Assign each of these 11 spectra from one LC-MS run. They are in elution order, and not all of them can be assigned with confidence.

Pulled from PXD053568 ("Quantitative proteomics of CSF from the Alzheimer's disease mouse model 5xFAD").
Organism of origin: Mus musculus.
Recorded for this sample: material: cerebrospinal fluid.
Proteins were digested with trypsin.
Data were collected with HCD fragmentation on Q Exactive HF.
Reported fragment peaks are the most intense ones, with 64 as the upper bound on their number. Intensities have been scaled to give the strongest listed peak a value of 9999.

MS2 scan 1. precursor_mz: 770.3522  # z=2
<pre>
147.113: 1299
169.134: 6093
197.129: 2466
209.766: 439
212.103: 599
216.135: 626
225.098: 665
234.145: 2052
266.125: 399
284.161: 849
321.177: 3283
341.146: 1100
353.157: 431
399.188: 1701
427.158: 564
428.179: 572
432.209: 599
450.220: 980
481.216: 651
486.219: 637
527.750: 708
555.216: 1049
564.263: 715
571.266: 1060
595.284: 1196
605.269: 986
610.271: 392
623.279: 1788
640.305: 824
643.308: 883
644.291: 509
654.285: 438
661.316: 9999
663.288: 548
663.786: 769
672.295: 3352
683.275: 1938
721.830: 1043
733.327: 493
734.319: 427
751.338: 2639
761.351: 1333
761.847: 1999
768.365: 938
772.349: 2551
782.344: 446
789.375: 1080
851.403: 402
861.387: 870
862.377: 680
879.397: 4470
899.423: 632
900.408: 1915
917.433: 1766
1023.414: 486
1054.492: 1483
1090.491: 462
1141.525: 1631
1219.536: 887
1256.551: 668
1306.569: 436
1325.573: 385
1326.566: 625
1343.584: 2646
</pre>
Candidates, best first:
- PVSDSHQQPNESSK (probable, 90%)
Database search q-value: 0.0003 | Measured neutral mass: 1538.690 Da
Marked peaks:
147.113	y1 +K
234.145	y2 +S
321.177	y3 +S
450.220	y4 +E
564.263	y5 +N
661.316	y6 +P
789.375	y7 +Q
917.433	y8 +Q
1054.492	y9 +H
527.750	y9^2
1141.525	y10 +S
571.266	y10^2
1256.551	y11 +D
1343.584	y12 +S
672.295	y12^2
721.830	y13^2 +V
197.129	b2 +PV
284.161	b3 +S
399.188	b4 +D
486.219	b5 +S
623.279	b6 +H
751.338	b7 +Q
879.397	b8 +Q
1090.491	b10 +PN
1219.536	b11 +E
610.271	b11^2
1306.569	b12 +S
216.135	y2-H2O
432.209	y4-H2O
643.308	y6-H2O
644.291	y6-NH3
772.349	y7-NH3
899.423	y8-H2O
900.408	y8-NH3
1325.573	y12-H2O
1326.566	y12-NH3
663.288	y12-H2O^2
663.786	y12-NH3^2
605.269	b6-H2O
733.327	b7-H2O
861.387	b8-H2O
862.377	b8-NH3
169.134	a2
595.284	a6
851.403	a8
761.351	parent-H2O^2
761.847	parent-NH3^2
212.103	int. PN
225.098	int. SH
266.125	int. HQ
341.146	int. PNE
353.157	int. SHQ
427.158	int. SDSH
428.179	int. PNES
481.216	int. SHQQ

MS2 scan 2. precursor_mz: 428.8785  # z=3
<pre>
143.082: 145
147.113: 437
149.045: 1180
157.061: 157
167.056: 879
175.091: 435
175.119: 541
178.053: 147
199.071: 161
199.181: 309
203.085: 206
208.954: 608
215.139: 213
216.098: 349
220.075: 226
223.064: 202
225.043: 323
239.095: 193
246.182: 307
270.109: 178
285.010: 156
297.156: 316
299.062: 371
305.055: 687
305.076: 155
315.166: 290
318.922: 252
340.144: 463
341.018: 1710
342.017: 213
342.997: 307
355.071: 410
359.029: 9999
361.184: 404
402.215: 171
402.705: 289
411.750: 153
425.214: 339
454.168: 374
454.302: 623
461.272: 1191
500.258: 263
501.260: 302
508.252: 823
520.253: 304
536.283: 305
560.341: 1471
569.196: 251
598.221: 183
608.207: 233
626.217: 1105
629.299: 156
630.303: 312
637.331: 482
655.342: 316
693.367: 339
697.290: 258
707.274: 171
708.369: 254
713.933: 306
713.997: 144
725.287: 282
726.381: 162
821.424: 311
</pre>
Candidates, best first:
- HSDGGDGVVSQVK (confident, 99%)
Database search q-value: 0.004 | Measured neutral mass: 1283.614 Da
Marked peaks:
147.113	y1 +K
246.182	y2 +V
461.272	y4 +SQ
560.341	y5 +V
454.168	b5
569.196	b6 +D
626.217	b7 +G
725.287	b8 +V
608.207	b7-H2O
707.274	b8-H2O
598.221	a7
697.290	a8

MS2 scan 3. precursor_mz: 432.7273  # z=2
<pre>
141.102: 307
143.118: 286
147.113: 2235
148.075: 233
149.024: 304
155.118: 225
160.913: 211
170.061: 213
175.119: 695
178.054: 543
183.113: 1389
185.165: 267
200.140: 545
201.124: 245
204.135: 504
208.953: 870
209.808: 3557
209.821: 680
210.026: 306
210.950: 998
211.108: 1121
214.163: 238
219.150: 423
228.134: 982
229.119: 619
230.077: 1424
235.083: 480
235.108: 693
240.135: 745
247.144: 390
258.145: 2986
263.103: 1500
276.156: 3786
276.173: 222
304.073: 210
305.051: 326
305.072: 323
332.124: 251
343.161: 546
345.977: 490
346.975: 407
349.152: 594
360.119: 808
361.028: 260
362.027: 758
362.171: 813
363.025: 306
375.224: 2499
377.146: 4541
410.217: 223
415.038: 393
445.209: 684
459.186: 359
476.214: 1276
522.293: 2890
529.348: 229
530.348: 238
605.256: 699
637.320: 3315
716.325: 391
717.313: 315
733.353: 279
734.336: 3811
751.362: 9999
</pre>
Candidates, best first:
- INDFVEK (confident, 99%)
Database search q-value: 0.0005 | Measured neutral mass: 863.440 Da
Marked peaks:
147.113	y1 +K
276.156	y2 +E
375.224	y3 +V
522.293	y4 +F
637.320	y5 +D
751.362	y6 +N
228.134	b2 +IN
343.161	b3 +D
258.145	y2-H2O
733.353	y6-H2O
734.336	y6-NH3
211.108	b2-NH3
200.140	a2
201.124	int. VE-CO
219.150	int. FV-CO
229.119	int. VE
230.077	int. ND
235.108	int. DF-CO
247.144	int. FV
263.103	int. DF
362.171	int. DFV
377.146	int. NDF
476.214	int. NDFV

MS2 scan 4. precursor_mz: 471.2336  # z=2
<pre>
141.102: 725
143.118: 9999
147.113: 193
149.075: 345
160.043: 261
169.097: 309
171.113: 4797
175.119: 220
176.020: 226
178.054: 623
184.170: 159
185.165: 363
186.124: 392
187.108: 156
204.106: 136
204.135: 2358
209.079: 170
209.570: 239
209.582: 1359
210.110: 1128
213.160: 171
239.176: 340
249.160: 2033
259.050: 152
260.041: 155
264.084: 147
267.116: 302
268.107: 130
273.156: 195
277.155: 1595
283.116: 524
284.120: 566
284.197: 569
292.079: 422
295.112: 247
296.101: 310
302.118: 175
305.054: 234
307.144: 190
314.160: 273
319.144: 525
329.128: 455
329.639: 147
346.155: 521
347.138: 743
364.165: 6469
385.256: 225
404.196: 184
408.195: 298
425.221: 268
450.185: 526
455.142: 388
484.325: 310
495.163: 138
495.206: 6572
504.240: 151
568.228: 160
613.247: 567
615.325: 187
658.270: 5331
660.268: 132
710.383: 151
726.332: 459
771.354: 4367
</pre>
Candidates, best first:
- AVLYMC[Carbamidomethyl]K[Carbamidomethyl] (likely, 65%)
Measured neutral mass: 940.453 Da
Marked peaks:
204.135	y1 +K[Carbamidomethyl]
364.165	y2 +C[Carbamidomethyl]
495.206	y3 +M
658.270	y4 +Y
329.639	y4^2
771.354	y5 +L
171.113	b2 +AV
284.197	b3 +L
186.124	y1-H2O
187.108	y1-NH3
346.155	y2-H2O
347.138	y2-NH3
143.118	a2
185.165	int. VL-CO
213.160	int. VL
249.160	int. LY-CO
264.084	int. MC[Carbamidomethyl]-CO
267.116	int. YM-CO
277.155	int. LY
292.079	int. MC[Carbamidomethyl]
295.112	int. YM
408.195	int. LYM
455.142	int. YMC[Carbamidomethyl]
568.228	int. LYMC[Carbamidomethyl]

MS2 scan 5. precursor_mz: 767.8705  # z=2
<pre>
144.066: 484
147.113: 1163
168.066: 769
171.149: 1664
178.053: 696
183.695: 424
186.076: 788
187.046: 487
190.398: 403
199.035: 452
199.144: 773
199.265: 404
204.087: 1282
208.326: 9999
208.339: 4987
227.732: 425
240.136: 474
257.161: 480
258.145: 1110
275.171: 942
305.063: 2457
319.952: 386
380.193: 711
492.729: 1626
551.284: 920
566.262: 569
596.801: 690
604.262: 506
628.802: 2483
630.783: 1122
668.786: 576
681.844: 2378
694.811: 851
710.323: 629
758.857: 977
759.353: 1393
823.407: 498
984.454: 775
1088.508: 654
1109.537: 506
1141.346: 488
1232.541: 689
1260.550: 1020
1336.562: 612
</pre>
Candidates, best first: not identified
Measured neutral mass: 1533.726 Da

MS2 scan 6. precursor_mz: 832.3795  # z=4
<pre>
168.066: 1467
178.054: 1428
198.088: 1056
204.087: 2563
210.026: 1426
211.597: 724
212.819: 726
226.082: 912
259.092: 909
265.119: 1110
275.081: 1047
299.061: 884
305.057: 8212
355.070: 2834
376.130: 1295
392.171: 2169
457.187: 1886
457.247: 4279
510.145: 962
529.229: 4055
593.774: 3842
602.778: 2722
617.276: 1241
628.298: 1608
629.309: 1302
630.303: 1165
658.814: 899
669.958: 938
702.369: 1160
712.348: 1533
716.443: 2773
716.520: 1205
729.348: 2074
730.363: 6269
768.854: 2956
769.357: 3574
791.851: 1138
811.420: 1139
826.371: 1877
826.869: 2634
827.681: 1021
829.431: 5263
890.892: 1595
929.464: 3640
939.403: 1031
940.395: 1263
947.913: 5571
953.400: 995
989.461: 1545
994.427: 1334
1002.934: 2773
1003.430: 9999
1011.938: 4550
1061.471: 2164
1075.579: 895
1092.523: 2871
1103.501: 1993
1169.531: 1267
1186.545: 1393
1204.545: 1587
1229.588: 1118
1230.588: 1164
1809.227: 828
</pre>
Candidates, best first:
- KEEETIVC[Carbamidomethyl]NTVQNEDGYSHYSLTVHGC[Carbamidomethyl]R as its M+1 isotope (confident, 99%)
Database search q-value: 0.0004 | Measured neutral mass: 3325.489 Da (M+1 peak)
Marked peaks:
392.171	y3 +GC[Carbamidomethyl]R
529.229	y4 +H
265.119	y4^2
628.298	y5 +V
729.348	y6 +T
929.464	y8 +SL
1092.523	y9 +Y
1229.588	y10 +H
658.814	y11^2 +S
768.854	y13^2 +GY
826.371	y14^2 +D
890.892	y15^2 +E
947.913	y16^2 +N
1011.938	y17^2 +Q
1061.471	y18^2 +V
617.276	b5
730.363	b6 +I
829.431	b7 +V
989.461	b8 +C[Carbamidomethyl]
1103.501	b9 +N
1204.545	b10 +T
602.778	b10^2
939.403	y16-NH3^2
1002.934	y17-H2O^2
1003.430	y17-NH3^2
712.348	b6-H2O
811.420	b7-H2O
1186.545	b10-H2O
593.774	b10-H2O^2
702.369	a6
259.092	int. EE
275.081	int. C[Carbamidomethyl]N
376.130	int. C[Carbamidomethyl]NT
769.357	y13^2 13C
826.869	y14^2 13C
1230.588	y10 13C

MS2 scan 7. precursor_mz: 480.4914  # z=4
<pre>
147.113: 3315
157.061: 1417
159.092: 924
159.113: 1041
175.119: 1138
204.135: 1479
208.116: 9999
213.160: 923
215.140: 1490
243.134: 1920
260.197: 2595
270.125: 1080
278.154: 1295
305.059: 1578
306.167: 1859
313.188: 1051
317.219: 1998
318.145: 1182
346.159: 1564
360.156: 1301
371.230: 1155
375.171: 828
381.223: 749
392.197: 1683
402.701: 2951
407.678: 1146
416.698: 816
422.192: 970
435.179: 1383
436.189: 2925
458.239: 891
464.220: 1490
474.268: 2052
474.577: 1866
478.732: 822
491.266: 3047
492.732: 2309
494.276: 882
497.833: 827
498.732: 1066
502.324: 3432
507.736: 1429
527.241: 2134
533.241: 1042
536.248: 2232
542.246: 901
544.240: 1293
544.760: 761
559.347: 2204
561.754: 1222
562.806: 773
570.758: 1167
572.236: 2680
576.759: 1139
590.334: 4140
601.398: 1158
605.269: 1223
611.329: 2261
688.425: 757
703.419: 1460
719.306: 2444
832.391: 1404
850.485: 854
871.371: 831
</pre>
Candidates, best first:
- [Carbamidomethyl]-HFRDEELSC[Carbamidomethyl]SVLELK (possible, 40%)
- H[Carbamidomethyl]FRDEELSC[Carbamidomethyl]SVLELK (unlikely, 20%)
These differ only in where the modification sits.
Measured neutral mass: 1917.936 Da
Marked peaks under the best match:
147.113	y1 +K
260.197	y2 +L
502.324	y4 +LE
601.398	y5 +V
688.425	y6 +S
871.371	b6
436.189	b6^2
492.732	b7^2 +L
536.248	b8^2 +S
371.230	y3-H2O
527.241	b8-H2O^2

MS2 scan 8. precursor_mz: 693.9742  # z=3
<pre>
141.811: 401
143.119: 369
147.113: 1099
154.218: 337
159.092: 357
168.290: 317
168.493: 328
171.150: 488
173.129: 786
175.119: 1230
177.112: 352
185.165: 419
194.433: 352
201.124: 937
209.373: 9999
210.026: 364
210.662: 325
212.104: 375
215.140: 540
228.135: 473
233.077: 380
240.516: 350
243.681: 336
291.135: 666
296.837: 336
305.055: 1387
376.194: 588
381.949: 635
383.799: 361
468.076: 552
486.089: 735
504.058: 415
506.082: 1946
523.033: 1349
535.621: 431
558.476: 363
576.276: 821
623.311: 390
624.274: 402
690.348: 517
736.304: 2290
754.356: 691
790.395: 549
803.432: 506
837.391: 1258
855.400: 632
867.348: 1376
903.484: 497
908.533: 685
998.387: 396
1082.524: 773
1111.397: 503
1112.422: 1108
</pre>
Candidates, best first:
- TYHD[Dehydrated]GVVTINMMC[Carbamidomethyl]AESNR (possible, 60%)
- T[Dehydrated]YHDGVVTINMMC[Carbamidomethyl]AESNR (unlikely, 25%)
These differ only in where the modification sits.
Measured neutral mass: 2078.901 Da
Marked peaks under the best match:
175.119	y1 +R
376.194	y3 +SN
576.276	y5 +AE
736.304	y6 +C[Carbamidomethyl]
867.348	y7 +M
998.387	y8 +M
1112.422	y9 +N
754.356	b7
855.400	b8 +T
1082.524	b10 +IN
837.391	b8-H2O

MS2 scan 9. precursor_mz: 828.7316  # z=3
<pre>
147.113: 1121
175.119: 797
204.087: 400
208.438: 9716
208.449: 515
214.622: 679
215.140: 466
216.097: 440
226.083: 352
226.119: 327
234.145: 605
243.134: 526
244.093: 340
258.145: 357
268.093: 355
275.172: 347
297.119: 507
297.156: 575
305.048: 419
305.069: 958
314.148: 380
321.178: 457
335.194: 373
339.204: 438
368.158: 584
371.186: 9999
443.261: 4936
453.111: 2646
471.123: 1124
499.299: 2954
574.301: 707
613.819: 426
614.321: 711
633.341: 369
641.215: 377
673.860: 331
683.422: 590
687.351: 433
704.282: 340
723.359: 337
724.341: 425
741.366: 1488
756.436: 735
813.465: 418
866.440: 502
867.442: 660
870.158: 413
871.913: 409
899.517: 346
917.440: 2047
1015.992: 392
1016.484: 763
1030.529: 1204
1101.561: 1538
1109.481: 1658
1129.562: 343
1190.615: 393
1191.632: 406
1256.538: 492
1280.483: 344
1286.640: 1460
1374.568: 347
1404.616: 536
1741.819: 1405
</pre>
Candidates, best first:
- RRDPTDPQLFFPTSEGGEMSSK as its M+2 isotope (probable, 90%)
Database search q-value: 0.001 | Measured neutral mass: 2483.173 Da (M+2 peak)
Marked peaks:
147.113	y1 +K
234.145	y2 +S
321.178	y3 +S
1109.481	y11
1256.538	y12 +F
1741.819	y16
214.622	b3^2 +RRD
741.366	b6 +PTD
371.186	b6^2
613.819	b10^2
687.351	b11^2 +F
1015.992	b18^2
723.359	b6-H2O
724.341	b6-NH3
226.083	int. EGG-H2O
244.093	int. EGG
339.204	int. PQL
633.341	int. PQLFF
614.321	b10^2 13C
1016.484	b18^2 13C

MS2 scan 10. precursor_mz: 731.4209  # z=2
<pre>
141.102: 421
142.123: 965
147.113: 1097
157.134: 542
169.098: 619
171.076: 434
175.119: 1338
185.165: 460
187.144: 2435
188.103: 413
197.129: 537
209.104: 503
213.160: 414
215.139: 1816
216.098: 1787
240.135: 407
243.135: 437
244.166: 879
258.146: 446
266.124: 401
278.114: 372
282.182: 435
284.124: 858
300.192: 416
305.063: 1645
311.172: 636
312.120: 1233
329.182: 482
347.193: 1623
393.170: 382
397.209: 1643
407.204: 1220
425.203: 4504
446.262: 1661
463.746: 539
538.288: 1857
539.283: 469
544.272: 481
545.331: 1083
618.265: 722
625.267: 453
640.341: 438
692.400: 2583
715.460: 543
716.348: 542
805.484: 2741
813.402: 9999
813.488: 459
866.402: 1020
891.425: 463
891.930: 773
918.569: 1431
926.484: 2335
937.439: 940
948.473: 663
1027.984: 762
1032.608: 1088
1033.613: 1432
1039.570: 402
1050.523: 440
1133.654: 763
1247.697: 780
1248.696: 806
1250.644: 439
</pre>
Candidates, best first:
- LTNTNLLFVVAEK (confident, 99%)
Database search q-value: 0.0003 | Measured neutral mass: 1460.827 Da
Marked peaks:
147.113	y1 +K
347.193	y3 +AE
446.262	y4 +V
545.331	y5 +V
692.400	y6 +F
805.484	y7 +L
918.569	y8 +L
1032.608	y9 +N
1133.654	y10 +T
1247.697	y11 +N
215.139	b2 +LT
329.182	b3 +N
544.272	b5 +TN
258.146	y2-H2O
197.129	b2-H2O
311.172	b3-H2O
187.144	a2
1248.696	y11 13C

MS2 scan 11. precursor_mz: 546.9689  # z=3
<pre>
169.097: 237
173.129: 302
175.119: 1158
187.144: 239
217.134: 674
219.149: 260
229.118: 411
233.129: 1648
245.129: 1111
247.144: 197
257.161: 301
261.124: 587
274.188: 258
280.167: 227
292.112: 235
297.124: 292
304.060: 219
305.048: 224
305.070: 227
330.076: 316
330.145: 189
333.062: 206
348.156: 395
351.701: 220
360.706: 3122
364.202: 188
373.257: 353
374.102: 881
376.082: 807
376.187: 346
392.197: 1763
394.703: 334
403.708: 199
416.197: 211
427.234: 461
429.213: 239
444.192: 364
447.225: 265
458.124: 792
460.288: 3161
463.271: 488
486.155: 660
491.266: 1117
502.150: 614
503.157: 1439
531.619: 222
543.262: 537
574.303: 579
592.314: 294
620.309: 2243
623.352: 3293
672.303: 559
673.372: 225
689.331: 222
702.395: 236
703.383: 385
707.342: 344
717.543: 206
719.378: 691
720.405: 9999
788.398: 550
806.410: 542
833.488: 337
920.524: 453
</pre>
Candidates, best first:
- PFFVEVSLPYSVVR (confident, 99%)
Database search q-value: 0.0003 | Measured neutral mass: 1637.885 Da
Marked peaks:
175.119	y1 +R
274.188	y2 +V
373.257	y3 +V
460.288	y4 +S
623.352	y5 +Y
720.405	y6 +P
360.706	y6^2
833.488	y7 +L
920.524	y8 +S
245.129	b2 +PF
392.197	b3 +F
491.266	b4 +V
620.309	b5 +E
719.378	b6 +V
806.410	b7 +S
257.161	y2-NH3
702.395	y6-H2O
703.383	y6-NH3
351.701	y6-H2O^2
788.398	b7-H2O
217.134	a2
364.202	a3
463.271	a4
592.314	a5
219.149	int. FV-CO
229.118	int. VE
233.129	int. PY-CO
247.144	int. FV
261.124	int. PY
330.145	int. PYS-H2O
348.156	int. PYS
376.187	int. FVE
447.225	int. PYSV